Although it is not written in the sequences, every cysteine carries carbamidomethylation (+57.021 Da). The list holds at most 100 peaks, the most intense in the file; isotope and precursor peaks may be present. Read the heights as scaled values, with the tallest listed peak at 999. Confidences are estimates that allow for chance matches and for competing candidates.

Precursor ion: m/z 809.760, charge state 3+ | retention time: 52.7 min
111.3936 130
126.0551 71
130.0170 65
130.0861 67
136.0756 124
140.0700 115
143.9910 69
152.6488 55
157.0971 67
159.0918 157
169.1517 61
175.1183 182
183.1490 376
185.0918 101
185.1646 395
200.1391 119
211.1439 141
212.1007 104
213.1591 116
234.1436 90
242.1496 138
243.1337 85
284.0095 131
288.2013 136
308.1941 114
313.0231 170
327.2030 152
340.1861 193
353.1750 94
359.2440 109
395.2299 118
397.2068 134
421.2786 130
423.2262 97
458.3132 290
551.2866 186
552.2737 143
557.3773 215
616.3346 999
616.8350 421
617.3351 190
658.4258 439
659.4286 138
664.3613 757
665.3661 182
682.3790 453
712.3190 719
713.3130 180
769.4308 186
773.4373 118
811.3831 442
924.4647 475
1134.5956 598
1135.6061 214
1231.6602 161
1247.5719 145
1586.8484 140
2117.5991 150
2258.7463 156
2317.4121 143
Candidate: QTPIEIIQADSPPIIVGEEYSK
P(correct): 90%
Mods: none | Formula: C109H175N25O37 | Calculated mass: 2426.2581 Da | Explained intensity: 67% | Backbone bonds with an ion: 8 of 21 | Protein match: Deubiquitinase OTUD6B (OTUD6B, Q8N6M0) | Organism: Homo sapiens | Precursor neutral mass: 2426.258 Da | Stretches of unproven order: Q1-I6, I7-S11, P13-I14, G17-E19, S21-K22
Annotated peaks: y11^2 at 616.33, b6-18 at 664.36, y6 at 712.32, y10 at 1134.60, y8 at 924.46, b6 at 682.38, y7 at 811.38, y11^2+i at 616.84, internal IV-28 at 185.16, internal PI-28 at 183.15, y10+i at 1135.61, internal PIE at 340.19, y11^2+2i at 617.34, b5-18 at 551.29, b6-18+i at 665.37, y11 at 1231.66, b5-17 at 552.27, internal PI at 211.14, internal IQ at 242.15, y3 at 397.21, internal PPII at 421.28, imm Y at 136.08, internal SPPI at 395.23, internal IV at 213.16, internal PPI at 308.19, b2-18 at 212.10, internal SP at 185.09, b4-17 at 423.23, y2 at 234.14, internal IE at 243.13, internal VG at 157.10, y1-17 at 130.09

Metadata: This one is from Homo sapiens. Acquired with HCD fragmentation.